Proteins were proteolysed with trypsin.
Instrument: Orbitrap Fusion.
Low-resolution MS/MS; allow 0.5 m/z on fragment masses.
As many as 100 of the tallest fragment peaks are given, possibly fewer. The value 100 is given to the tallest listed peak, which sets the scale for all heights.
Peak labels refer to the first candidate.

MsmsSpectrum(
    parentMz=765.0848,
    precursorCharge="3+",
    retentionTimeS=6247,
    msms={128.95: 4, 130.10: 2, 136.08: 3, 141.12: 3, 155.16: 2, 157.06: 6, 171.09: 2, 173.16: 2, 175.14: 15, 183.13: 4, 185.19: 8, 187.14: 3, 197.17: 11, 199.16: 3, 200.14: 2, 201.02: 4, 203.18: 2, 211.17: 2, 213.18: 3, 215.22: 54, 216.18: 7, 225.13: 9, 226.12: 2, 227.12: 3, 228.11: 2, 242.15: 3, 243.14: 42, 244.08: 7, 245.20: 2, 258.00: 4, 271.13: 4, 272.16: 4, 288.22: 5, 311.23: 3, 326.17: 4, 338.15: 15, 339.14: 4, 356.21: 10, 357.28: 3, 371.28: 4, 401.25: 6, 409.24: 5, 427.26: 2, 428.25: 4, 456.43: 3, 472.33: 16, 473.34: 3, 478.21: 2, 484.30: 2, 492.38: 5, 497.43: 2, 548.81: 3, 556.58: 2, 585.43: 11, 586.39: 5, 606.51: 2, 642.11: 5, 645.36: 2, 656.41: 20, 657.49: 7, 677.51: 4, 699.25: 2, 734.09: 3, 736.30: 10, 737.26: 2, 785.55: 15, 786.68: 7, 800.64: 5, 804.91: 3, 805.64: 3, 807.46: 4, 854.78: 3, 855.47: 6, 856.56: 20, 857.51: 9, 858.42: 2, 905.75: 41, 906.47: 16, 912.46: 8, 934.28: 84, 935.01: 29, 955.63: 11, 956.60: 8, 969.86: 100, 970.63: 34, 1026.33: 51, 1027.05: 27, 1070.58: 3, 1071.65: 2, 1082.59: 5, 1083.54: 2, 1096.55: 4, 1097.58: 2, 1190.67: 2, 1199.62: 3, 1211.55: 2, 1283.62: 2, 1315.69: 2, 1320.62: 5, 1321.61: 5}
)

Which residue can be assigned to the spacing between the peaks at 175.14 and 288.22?
The separation is 113.08, consistent with leucine or isoleucine (L/I) at residue mass 113.08.

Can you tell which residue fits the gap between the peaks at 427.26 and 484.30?
The match is glycine (G): gap 57.04, residue mass 57.02.

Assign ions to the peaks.
175.14 = y(1) +R, 288.22 = y(2) +L, 401.25 = y(3) +L, 472.33 = y(4) +A, 585.43 = y(5) +L, 656.41 = y(6) +A, 785.55 = y(7) +E, 856.56 = y(8) +A, 955.63 = y(9) +V, 1070.58 = y(10) +D, 1199.62 = y(11) +E, 736.30 = y(13)++ +RD, 905.75 = y(16)++ +PIE, 934.28 = y(17)++ +G, 969.86 = y(18)++ +A, 1026.33 = y(19)++ +L, 1082.59 = y(20)++ +L, 243.14 = b(2) +EL, 356.21 = b(3) +L, 427.26 = b(4) +A, 484.30 = b(5) +G, 225.13 = b(2)-H2O, 338.15 = b(3)-H2O, 409.24 = b(4)-H2O, 1320.62 = b(12)-H2O, 215.22 = a(2), 357.28 = b(3) isotope, 473.34 = y(4) isotope, 586.39 = y(5) isotope, 657.49 = y(6) isotope, 786.68 = y(7) isotope, 857.51 = y(8) isotope, 956.60 = y(9) isotope, 1071.65 = y(10) isotope

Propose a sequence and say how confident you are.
{"ELLAGPIERDEDVAEALALLR": 0.99}

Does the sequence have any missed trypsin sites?
1 (after R9).

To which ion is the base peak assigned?
m/z 969.86 is y(18)++: the last 18 residues (AGPIERDEDVAEALALLR), charge 2+.

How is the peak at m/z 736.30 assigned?
The peak at m/z 736.30 is assigned to y(13)++, which represents the last 13 residues (RDEDVAEALALLR), charge 2+.

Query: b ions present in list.
b2, b3, b4 and b5.